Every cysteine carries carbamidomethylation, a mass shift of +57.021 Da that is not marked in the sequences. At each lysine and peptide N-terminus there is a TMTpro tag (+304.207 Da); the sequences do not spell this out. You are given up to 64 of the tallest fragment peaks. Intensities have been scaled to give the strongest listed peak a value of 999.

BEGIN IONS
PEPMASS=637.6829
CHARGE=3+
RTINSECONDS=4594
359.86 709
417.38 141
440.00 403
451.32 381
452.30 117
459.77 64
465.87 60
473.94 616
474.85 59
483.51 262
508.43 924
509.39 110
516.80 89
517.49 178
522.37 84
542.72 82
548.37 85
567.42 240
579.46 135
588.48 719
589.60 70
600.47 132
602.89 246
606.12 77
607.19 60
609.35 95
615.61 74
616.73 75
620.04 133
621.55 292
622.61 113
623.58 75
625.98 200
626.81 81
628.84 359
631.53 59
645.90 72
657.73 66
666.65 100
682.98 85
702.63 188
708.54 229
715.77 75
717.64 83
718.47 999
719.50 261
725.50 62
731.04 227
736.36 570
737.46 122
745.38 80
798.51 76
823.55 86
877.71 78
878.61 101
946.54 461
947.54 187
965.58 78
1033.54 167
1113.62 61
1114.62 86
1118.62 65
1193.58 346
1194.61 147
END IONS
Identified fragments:
- y1 +K, 451.32
- y2 +G, 508.43
- y3 +L, 621.55
- y4 +P, 718.47
- y4(2+), 359.86
- y5 +C, 878.61
- y5(2+), 440.00
- y6 +S, 965.58
- y6(2+), 483.51
- y8(2+) +PI, 588.48
- b4, 736.36
- b5(2+) +P, 417.38
- b6 +I, 946.54
- b6(2+), 473.94
- b7 +S, 1033.54
- b7(2+), 517.49
- b8 +C, 1193.58
- b9(2+) +P, 645.90
- b10(2+) +L, 702.63
- b11(2+) +G, 731.04
- y8-H2O(2+), 579.46
- y1+i, 452.30
- y2+i, 509.39
- y3+i, 622.61
- y4+i, 719.50
- b4+i, 737.46
- b6+i, 947.54
- b8+i, 1194.61
Best hit: ACEAPISCPLGK
Est. probability: 99%
Other contenders: -
Chemical formula: C70[13C]14H141N17[15N]4O24S2
Explained intensity: 71%
Backbone bonds with an ion: 8 of 11
Observed mass: 1910.027 Da
Order not fixed by the main ion series: A1-A4

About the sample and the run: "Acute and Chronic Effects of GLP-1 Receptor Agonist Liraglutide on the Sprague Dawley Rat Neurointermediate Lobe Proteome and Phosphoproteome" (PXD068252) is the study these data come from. Species of origin: Rattus norvegicus. Conditions of this sample: material: neurointermediate lobe of pituitary; strain: Sprague Dawley; fraction: 10. Digest: trypsin. Setup: Orbitrap Fusion Lumos, CID. MS2 resolution: low (0.5 m/z tolerance).